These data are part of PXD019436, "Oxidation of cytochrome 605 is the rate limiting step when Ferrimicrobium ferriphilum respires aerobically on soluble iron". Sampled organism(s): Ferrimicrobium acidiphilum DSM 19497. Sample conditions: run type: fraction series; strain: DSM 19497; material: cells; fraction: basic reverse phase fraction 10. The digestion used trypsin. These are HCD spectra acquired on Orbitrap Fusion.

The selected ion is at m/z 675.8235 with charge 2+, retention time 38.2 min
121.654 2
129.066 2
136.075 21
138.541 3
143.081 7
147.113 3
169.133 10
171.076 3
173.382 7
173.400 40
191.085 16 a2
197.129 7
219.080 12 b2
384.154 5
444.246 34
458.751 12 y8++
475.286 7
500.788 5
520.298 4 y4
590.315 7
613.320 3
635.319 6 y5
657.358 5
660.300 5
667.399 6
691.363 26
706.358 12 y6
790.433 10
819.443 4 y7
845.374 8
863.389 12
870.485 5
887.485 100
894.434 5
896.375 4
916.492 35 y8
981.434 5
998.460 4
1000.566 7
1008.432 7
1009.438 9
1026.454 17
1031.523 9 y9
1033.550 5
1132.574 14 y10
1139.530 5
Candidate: SMTDPIADMLTR 99%
Monoisotopic mass: 1349.6319 Da | Mass error: +0.4 ppm | Explained intensity: 23% | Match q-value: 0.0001 | Protein: Small ribosomal subunit protein uS8 (rpsH, A0A0D8FX57) | Location: 2-13 | Neutral mass: 1349.632 Da